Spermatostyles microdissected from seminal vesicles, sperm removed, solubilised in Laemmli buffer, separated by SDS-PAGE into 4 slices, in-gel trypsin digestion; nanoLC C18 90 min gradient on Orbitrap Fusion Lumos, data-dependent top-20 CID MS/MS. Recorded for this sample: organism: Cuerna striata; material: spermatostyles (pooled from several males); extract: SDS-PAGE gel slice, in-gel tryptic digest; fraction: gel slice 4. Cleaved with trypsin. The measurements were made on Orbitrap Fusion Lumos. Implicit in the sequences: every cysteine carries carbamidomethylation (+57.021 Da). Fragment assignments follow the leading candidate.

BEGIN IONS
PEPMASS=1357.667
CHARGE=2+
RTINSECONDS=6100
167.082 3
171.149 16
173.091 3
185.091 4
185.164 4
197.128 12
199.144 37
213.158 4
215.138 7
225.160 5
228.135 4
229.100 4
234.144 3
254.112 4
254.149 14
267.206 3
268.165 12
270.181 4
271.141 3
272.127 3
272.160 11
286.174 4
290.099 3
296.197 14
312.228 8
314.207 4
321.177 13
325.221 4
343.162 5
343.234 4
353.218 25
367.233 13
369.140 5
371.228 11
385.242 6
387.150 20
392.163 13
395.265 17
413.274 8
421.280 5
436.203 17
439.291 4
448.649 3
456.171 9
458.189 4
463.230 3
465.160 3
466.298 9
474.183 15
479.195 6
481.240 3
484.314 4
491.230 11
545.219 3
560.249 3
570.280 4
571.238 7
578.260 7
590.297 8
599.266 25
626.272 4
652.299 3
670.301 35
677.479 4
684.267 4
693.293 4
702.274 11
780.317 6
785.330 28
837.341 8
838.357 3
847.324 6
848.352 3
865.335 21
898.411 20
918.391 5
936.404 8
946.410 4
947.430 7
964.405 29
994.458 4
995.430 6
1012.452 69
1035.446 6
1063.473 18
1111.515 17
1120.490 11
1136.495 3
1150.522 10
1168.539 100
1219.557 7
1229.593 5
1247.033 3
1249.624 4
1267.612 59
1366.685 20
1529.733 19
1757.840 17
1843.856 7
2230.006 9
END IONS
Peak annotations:
  167.08 int PS-H2O
  171.15 a2
  173.09 int TA
  185.09 int PS
  185.16 int VI-CO
  197.13 int IT-H2O
  199.14 b2
  213.16 int VI
  215.14 int IT
  228.14 int NL
  229.10 int PM
  234.14 y2
  268.17 int ITA-H2O
  271.14 int GVN
  286.17 int ITA
  290.10 int SSD
  296.20 int VIT-H2O
  312.23 b3
  314.21 int VIT
  321.18 y3
  343.16 int NLD
  385.24 int VITA
  387.15 int PSSD
  392.16 int PMY
  395.27 b4-H2O
  413.27 b4
  436.20 y4
  465.16 int DAYD
  466.30 b5-H2O
  474.18 int PSSDS
  479.20 int SPMY
  484.31 b5
  491.23 int PMYV
  571.24 int PSSDSP
  590.30 int PMYVV
  599.27 y5
  652.30 y6-H2O
  670.30 y6
  785.33 y7
  898.41 y8
  994.46 y9-H2O
  995.43 y9-NH3
  1012.45 y9
  1111.52 y10
  1150.52 y11-H2O
  1168.54 y11
  1267.61 y12
  1366.69 y13
  1529.73 y14
  1757.84 y16
Peptide call: VVITAPSSDSPMYVVGVNLDAYDSSK [99%]
Mods: none
Formula: C119H188N28O42S
Share of listed intensity explained: 68%